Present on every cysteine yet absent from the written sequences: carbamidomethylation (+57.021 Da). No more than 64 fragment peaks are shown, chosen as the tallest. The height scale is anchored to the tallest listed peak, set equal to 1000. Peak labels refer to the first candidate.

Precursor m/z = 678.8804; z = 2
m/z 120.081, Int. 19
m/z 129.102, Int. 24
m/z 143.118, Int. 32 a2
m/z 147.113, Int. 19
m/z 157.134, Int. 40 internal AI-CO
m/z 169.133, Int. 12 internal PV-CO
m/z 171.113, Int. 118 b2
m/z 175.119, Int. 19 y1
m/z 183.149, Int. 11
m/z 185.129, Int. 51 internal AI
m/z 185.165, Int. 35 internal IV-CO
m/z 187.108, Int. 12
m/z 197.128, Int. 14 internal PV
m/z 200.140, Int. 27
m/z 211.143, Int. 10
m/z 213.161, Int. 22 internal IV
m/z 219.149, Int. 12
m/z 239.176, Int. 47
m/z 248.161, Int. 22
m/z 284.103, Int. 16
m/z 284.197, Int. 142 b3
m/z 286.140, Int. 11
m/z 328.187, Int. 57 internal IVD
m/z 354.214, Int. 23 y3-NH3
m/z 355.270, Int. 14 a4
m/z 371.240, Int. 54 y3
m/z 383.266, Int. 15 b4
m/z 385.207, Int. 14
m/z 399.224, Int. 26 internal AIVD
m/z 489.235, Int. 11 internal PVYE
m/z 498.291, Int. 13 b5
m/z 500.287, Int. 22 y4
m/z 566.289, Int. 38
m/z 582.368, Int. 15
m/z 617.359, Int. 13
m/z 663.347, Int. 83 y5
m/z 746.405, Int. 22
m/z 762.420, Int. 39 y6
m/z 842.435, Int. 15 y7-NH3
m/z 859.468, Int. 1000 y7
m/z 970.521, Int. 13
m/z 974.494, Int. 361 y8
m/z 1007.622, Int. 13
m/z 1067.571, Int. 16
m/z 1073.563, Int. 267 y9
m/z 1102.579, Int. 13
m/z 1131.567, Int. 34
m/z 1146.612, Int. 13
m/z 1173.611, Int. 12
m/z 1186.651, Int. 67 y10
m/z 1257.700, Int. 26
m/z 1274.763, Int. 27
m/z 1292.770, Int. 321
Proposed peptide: VAIVDPVYEPVR
Reliability: almost certain
Close rivals: nothing close
Chemical formula: C63H101N15O18
Calculated monoisotopic mass: 1355.7449 Da
Bond coverage: 9 of 11
Neutral mass: 1355.746 Da

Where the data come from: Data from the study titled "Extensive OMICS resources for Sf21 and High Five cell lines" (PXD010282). Species in the dataset: Spodoptera frugiperda and Trichoplusia ni. Recorded for this sample: strain: High Five; material: cells; extract: tryptic peptides, high pH reversed-phase prefractionated; method: MaxQuant Andromeda peak list, HCD FTMS. The proteins were cleaved with trypsin. Charge deconvolution was applied to those fragments whose charge was readable.